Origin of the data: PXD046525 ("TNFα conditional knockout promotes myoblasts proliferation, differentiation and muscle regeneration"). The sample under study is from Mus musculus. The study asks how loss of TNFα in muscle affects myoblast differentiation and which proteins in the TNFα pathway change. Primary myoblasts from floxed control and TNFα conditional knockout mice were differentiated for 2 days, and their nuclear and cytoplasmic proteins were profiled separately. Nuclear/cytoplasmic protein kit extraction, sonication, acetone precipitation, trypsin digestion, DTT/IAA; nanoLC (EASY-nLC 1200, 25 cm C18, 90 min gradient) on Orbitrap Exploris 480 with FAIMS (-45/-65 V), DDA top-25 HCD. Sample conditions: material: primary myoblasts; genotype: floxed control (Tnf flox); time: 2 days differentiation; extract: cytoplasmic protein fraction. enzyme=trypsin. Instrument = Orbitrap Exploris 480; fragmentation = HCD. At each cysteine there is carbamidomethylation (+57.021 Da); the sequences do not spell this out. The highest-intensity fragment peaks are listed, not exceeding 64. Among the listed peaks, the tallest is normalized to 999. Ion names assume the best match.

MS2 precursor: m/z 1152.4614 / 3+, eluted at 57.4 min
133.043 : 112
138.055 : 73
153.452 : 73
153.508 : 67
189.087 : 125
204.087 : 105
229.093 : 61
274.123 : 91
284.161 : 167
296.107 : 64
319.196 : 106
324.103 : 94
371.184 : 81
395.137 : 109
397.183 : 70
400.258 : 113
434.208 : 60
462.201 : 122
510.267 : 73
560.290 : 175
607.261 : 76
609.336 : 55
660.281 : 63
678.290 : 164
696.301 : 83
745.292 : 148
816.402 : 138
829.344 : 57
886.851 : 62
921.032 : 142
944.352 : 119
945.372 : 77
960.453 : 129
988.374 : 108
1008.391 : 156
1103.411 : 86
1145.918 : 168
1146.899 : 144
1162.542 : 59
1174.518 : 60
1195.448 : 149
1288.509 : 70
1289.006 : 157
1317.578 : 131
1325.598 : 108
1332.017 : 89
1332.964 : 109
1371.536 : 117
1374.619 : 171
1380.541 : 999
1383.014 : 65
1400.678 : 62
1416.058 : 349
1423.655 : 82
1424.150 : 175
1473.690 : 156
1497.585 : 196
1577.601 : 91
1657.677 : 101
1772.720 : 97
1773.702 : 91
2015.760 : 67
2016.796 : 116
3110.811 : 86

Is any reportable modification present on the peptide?
Yes, this peptide has deamidation on N15.

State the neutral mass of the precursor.
With 1.00728 as the proton mass, (m/z − 1.00728) × 3 = 3454.362 Da.

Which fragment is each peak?
1380.541  y24++
1416.058  y25++
1497.585  b13
560.290  y5
1145.918  y20++
284.161  b3-H2O
678.290  b6-H2O
1289.006  y22++ M+1
1008.391  y18++
1195.448  y21++
960.453  y8
189.087  b2
462.201  b4
944.352  y16++
1371.536  y24-H2O++
400.258  y4
133.043  C(cam) immonium
395.137  int CYA
1325.598  y11
1657.677  y14
1772.720  y15
324.103  int CY
274.123  int LC
1577.601  y27++
1332.017  y23++
696.301  b6
607.261  b5-H2O
1288.509  y22++
2015.760  b18
296.107  int CY-CO
886.851  y15++
434.208  a4
829.344  y14++

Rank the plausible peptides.
TSLCYAPSWVCDGAN[+0.9840]DCGDYSDERDCPGVK
Estimated probability: 0.98
Alternatives: none in contention